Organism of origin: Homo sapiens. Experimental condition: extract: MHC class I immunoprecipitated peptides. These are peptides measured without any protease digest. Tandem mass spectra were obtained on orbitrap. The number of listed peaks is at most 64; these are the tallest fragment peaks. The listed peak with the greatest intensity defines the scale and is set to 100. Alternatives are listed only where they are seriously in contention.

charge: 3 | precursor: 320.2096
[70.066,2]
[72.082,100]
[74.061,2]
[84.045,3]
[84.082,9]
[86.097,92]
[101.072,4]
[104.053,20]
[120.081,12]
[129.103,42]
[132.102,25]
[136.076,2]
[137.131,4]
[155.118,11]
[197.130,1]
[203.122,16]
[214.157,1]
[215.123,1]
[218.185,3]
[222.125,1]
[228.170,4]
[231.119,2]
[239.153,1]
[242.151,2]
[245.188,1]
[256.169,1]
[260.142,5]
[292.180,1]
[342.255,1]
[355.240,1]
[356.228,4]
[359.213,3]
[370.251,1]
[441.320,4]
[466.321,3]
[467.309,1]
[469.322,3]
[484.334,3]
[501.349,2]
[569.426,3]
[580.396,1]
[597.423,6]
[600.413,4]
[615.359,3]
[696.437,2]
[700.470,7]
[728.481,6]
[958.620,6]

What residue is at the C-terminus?
Leucine or isoleucine, L/I.

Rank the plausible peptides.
{"VMKVKQIL": "98%"}

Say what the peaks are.
immonium V = 72.082, immonium Q-NH3 = 84.045, immonium K-NH3 = 84.082, immonium L/I = 86.097, immonium Q = 101.072, immonium M = 104.053, y1 = 132.102, a2 = 203.122, int QI-CO = 214.157, b2 = 231.119, int QI = 242.151, y2 = 245.188, y3-H2O = 355.240, y3-NH3 = 356.228, b3 = 359.213, int KQI = 370.251, y4 = 501.349, y5 = 600.413, b6-H2O = 696.437, p = 958.620